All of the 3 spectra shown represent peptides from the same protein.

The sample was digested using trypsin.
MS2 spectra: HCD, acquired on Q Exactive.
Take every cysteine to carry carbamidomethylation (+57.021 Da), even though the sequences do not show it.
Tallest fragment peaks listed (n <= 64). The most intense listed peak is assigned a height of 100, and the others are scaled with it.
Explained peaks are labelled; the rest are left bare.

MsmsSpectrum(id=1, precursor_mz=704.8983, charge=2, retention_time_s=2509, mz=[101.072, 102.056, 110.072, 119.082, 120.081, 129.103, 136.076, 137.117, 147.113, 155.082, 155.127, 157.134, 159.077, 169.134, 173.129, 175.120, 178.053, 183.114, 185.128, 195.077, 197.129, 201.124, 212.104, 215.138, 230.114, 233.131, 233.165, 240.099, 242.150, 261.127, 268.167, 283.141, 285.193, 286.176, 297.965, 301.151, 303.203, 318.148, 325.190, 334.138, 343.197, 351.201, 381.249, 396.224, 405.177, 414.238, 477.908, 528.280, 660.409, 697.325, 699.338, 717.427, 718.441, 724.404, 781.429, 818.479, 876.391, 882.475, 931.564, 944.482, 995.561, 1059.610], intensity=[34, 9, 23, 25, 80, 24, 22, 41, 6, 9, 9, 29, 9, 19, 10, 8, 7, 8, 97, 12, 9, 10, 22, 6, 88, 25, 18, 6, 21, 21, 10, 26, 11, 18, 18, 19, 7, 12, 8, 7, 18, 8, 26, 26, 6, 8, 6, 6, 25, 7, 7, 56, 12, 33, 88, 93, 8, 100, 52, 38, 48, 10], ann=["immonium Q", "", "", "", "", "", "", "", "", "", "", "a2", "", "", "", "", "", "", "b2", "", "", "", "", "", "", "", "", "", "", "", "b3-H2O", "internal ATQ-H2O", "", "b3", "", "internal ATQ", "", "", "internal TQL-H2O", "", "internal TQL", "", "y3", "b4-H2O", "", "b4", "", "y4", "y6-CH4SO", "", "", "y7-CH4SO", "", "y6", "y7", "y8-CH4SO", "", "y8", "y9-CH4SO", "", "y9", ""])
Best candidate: LATQLTGPVM[+15.9949]PVR[+10.0083]
Match confidence: 99%
Close rivals: none

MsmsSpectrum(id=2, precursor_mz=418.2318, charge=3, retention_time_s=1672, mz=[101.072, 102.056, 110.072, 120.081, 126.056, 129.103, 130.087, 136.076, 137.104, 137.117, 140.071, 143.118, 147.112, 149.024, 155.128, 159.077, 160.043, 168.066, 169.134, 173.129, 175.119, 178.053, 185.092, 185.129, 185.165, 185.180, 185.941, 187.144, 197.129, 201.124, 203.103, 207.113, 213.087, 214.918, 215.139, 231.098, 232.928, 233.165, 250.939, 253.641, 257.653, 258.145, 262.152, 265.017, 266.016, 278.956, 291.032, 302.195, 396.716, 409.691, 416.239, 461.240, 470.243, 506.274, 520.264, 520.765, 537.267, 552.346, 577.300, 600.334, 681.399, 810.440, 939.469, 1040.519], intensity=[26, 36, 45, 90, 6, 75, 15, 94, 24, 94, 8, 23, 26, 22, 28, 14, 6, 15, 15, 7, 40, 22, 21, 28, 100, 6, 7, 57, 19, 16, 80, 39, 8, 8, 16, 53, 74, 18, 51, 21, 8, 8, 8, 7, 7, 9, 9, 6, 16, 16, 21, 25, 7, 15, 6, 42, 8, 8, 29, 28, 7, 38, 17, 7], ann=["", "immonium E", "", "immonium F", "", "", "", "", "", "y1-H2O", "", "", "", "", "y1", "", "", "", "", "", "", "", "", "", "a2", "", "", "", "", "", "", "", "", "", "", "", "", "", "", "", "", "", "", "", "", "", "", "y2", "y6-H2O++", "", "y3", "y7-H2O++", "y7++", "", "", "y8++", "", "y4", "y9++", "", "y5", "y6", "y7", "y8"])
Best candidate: VITEEEK[+8.0142]NFK[+8.0142]
Match confidence: 99%
Close rivals: none

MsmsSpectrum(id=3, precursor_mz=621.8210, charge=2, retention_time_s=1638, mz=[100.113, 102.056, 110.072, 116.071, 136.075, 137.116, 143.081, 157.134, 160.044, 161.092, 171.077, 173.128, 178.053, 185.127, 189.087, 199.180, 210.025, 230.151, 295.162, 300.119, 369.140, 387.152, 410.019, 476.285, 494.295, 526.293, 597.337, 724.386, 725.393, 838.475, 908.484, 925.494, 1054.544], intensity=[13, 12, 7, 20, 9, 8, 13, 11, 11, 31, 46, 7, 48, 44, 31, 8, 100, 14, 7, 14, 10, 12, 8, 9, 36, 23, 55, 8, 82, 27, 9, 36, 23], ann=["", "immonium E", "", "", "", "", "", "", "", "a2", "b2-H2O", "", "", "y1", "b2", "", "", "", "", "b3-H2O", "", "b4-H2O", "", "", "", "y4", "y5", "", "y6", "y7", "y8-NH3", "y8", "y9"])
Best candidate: STESLQANVQR[+10.0083]
Match confidence: 99%
Close rivals: none

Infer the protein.
Large ribosomal subunit protein eL13 (RPL13, P26373, Homo sapiens).

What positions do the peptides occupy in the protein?
STESLQANVQR (106-116), LATQLTGPVMPVR (146-158), VITEEEKNFK (168-177).

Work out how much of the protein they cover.
They cover 34 of 211 residues (16%).